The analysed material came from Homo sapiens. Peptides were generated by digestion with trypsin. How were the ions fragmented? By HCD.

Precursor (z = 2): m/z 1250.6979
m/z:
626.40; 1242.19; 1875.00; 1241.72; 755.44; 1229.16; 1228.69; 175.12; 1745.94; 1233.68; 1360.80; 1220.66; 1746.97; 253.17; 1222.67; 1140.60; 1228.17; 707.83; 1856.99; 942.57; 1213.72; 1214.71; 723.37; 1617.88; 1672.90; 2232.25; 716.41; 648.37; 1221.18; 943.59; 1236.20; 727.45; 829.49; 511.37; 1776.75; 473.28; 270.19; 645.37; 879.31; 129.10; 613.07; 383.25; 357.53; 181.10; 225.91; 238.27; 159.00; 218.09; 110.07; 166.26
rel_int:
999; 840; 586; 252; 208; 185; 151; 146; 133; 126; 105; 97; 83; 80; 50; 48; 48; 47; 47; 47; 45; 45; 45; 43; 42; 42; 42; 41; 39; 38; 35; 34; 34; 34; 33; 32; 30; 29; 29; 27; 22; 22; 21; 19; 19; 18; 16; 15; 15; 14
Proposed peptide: LRKLDEQQEFSAIILATAGLQR
P(correct): 99%
Calculated monoisotopic mass: 2499.3809 Da; Precursor mass error: +0.1 ppm; Share of listed intensity explained: 69%; Precursor neutral mass: 2499.381 Da
Peaks accounted for:
- b5, 626.40
- p-NH3++, 1242.19
- y17, 1875.00
- b6, 755.44
- y1, 175.12
- y16, 1745.94
- y13, 1360.80
- b2-NH3, 253.17
- b9, 1140.60
- y17-H2O, 1856.99
- y9, 942.57
- y12, 1213.72
- b12++, 723.37
- y15, 1617.88
- y7, 716.41
- y8, 829.49
- b4, 511.37
- y4, 473.28
- b2, 270.19
- y6, 645.37